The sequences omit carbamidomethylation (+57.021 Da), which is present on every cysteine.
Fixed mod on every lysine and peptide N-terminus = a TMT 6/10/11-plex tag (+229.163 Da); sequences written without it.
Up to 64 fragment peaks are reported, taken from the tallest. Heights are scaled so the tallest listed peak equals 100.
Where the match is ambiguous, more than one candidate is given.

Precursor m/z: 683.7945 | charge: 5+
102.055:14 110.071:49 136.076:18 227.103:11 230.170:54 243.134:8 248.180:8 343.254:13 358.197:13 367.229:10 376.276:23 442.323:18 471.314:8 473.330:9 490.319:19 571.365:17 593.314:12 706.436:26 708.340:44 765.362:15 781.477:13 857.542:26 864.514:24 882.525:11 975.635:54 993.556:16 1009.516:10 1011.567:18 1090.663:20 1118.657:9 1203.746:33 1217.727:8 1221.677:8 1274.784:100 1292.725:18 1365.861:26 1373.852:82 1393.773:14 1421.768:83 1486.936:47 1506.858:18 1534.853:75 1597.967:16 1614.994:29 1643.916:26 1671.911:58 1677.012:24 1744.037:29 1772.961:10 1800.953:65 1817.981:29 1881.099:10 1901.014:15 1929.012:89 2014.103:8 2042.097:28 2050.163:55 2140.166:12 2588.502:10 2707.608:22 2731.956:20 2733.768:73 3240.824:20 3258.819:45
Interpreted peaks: 376.276 [y1+ +K], 490.319 [y2+ +N], 975.635 [y4+ +KQ], 1090.663 [y5+ +D], 1203.746 [y6+ +L], 1274.784 [y7+ +A], 1373.852 [y8+ +V], 1486.936 [y9+ +L], 1614.994 [y10+ +Q], 1744.037 [y11+ +E], 1881.099 [y12+ +H], 2707.608 [y18+], 593.314 [b3+ +SFE], 708.340 [b4+ +N[+0.9840]], 765.362 [b5+ +G], 1292.725 [b8+ +IGK], 1421.768 [b9+ +E], 1534.853 [b10+ +L], 1671.911 [b11+ +H], 1800.953 [b12+ +E], 1929.012 [b13+ +Q], 2042.097 [b14+ +L], 1597.967 [y10-NH3+], 1393.773 [a9+], 1506.858 [a10+], 1643.916 [a11+], 1772.961 [a12+], 1901.014 [a13+], 2014.103 [a14+], 243.134 [int EL], 102.055 [imm(E)], 110.071 [imm(H)], 230.170 [whole tag]
Peptide candidates:
  SFEN[+0.9840]GIGKELHEQLVALDKQNK (almost certain, 99%)
PTMs: deamidation on N4; Matched intensity: 66%; Bond coverage: 16 of 21; Neutral mass: 3413.936 Da

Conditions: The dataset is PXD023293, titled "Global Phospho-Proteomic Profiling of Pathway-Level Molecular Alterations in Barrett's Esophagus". Organism of origin: Homo sapiens. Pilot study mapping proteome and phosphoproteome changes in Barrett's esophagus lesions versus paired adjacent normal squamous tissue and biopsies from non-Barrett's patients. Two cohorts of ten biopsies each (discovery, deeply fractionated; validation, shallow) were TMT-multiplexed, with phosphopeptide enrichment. Sample details: material: esophageal biopsy; multiplexed: Barrett's esophagus, paired adjacent normal and non-Barrett's control biopsies. The proteins had been digested by trypsin. These spectra were measured on Q Exactive HF-X. Processing: isotope clusters collapsed and converted to charge 1; other peaks left as measured.